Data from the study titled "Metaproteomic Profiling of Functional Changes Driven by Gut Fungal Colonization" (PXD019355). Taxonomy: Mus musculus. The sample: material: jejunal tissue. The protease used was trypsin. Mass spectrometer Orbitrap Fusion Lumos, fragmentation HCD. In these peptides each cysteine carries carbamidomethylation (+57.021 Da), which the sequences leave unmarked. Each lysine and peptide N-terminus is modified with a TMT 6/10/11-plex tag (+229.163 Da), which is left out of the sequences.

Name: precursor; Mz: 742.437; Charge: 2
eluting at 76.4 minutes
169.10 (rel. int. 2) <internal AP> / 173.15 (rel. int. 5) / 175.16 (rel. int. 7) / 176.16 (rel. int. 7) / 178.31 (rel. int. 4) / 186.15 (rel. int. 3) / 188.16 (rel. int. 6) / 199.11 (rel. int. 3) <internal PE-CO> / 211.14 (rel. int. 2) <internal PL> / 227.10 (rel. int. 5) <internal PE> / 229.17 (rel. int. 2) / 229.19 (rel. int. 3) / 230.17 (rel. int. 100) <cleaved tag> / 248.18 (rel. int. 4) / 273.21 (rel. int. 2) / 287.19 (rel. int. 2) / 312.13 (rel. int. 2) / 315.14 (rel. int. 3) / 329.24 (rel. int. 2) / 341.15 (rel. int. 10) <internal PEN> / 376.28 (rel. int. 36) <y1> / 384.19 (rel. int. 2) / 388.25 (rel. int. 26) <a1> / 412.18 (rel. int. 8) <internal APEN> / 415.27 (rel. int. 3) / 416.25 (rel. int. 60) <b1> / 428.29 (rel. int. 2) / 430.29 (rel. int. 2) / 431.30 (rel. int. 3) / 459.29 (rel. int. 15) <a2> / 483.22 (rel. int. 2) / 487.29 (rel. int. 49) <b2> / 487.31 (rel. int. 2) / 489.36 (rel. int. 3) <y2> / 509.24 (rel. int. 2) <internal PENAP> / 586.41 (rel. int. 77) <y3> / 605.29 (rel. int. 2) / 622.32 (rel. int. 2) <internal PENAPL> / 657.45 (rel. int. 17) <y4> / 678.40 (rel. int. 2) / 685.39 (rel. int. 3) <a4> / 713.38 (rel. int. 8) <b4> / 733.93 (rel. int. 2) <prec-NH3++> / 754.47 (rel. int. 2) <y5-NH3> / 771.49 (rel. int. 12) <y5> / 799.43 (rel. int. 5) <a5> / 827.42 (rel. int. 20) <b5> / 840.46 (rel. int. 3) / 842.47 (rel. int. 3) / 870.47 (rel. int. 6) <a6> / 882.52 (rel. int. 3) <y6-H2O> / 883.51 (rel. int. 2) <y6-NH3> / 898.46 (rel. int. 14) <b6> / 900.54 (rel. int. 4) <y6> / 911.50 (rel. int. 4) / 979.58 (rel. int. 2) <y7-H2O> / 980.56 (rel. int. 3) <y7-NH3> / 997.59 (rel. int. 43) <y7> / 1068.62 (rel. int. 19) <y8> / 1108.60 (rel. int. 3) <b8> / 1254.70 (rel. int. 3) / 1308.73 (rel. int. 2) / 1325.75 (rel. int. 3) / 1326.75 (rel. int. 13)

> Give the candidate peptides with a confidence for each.
WAPENAPLK (confidence 0.99)

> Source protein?
Cofilin-1 (Cfl1, P18760), residues 104 to 112.

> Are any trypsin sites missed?
It has none.

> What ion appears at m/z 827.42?
The peak at m/z 827.42 comes from b5, that is, the first 5 residues (WAPEN), charge 1+.

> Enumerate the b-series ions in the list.
b1, b2, b4, b5, b6 and b8.